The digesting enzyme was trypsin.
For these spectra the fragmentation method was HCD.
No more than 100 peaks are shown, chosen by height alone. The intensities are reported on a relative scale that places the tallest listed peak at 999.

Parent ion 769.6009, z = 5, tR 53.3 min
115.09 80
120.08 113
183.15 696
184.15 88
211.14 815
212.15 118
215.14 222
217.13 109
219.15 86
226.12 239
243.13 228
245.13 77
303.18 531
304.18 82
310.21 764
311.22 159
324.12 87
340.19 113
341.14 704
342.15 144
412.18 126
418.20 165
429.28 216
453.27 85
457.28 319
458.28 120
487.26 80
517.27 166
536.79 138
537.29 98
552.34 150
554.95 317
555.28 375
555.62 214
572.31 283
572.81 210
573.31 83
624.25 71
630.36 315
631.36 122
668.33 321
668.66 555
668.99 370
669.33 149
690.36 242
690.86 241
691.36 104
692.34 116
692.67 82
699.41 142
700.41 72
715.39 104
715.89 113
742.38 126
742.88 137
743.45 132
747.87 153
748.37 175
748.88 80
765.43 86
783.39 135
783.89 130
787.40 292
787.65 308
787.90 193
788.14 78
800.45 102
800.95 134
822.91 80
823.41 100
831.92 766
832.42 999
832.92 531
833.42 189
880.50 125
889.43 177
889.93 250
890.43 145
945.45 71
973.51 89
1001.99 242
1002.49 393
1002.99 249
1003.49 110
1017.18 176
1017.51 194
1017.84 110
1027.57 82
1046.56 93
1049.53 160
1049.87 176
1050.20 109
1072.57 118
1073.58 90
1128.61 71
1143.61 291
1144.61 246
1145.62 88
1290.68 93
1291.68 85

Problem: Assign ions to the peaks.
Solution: 832.42: y16(2+) 13C; 831.92: y16(2+); 310.21: internal PIV; 341.14: internal PQD; 668.66: y19(3+) 13C; 303.18: y3; 832.92: y16(2+) 13C2; 1002.49: y19(2+) 13C; 555.28: y16(3+) 13C; 668.99: y19(3+) 13C2; 668.33: y19(3+); 457.28: internal PIVF; 554.95: y16(3+); 630.36: y6; 889.93: y17(2+) 13C; 1002.99: y19(2+) 13C2; 690.36: y13(2+); 1001.99: y19(2+); 690.86: y13(2+) 13C; 243.13: b2; 215.14: a2; 555.62: y16(3+) 13C2; 833.42: y16(2+) 13C3; 889.43: y17(2+); 748.37: y14(2+) 13C; 517.27: y5; 418.20: y4; 311.22: internal PIV 13C; 747.87: y14(2+); 552.34: b5; 669.33: y19(3+) 13C3; 890.43: y17(2+) 13C2; 342.15: internal PQD 13C; 699.41: b6; 783.39: y15(2+); 783.89: y15(2+) 13C; 412.18: internal APQD; 880.50: y8; 631.36: y6 13C; 458.28: internal PIVF 13C; 340.19: b3; 120.08: imm F; 1003.49: y19(2+) 13C3; 691.36: y13(2+) 13C2; 823.41: y16-H2O(2+) 13C; 453.27: b4; 1027.57: y9; 304.18: y3 13C; 822.91: y16-H2O(2+); 748.88: y14(2+) 13C2; 700.41: b6 13C; 1128.61: y10

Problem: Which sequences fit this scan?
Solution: LEPIVFPPPRLPEEGVAPQDPADGGHTFHILVDAGR (prob. 99%)

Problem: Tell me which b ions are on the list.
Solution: b2, b3, b4, b5 and b6.

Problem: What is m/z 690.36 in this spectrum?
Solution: m/z 690.36 is labelled y13(2+), which refers to the last 13 residues (GGHTFHILVDAGR), charge 2+.

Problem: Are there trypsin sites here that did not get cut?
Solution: It contains 1, located after R10.